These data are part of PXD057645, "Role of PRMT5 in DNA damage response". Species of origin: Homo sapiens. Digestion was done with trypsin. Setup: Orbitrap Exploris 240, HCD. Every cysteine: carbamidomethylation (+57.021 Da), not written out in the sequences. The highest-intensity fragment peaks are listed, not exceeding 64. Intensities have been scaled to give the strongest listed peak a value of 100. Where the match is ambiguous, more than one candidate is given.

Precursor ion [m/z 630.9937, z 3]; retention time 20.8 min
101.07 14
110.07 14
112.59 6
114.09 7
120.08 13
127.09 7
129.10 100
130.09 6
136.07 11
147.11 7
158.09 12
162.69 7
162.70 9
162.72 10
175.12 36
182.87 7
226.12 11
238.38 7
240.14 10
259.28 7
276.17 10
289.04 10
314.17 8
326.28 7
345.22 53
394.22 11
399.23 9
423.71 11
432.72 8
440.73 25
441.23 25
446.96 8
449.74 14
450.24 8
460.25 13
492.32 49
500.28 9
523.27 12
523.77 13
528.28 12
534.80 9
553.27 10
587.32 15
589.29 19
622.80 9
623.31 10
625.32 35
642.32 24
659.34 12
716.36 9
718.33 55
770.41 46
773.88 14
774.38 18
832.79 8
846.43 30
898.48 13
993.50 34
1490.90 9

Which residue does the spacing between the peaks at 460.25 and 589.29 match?
Peak-to-peak difference 129.04; matches glutamate (E), residue mass 129.04.

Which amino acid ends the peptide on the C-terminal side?
R, that is, arginine.

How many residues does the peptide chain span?
Peptide length = 15 residues.

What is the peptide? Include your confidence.
LREENKQFKEEDGLR
Chance of being right: 0.99
Other candidates: none

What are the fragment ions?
[(175.12, "y(1)"), (345.22, "y(3)"), (460.25, "y(4)"), (589.29, "y(5)"), (718.33, "y(6)"), (846.43, "y(7)"), (423.71, "y(7)++"), (993.50, "y(8)"), (625.32, "y(10)++"), (399.23, "b(3)"), (528.28, "b(4)"), (642.32, "b(5)"), (770.41, "b(6)"), (898.48, "b(7)"), (449.74, "b(7)++"), (523.27, "b(8)++"), (587.32, "b(9)++"), (716.36, "b(11)++"), (773.88, "b(12)++"), (158.09, "y(1)-NH3"), (127.09, "b(2)-NH3++"), (440.73, "b(7)-H2O++"), (441.23, "b(7)-NH3++"), (500.28, "a(4)"), (276.17, "int FK"), (101.07, "immonium Q"), (120.08, "immonium F"), (523.77, "b(8)++ M+1"), (774.38, "b(12)++ M+1")]

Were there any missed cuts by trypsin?
Count: 3. Location: after R2, K6 and K9.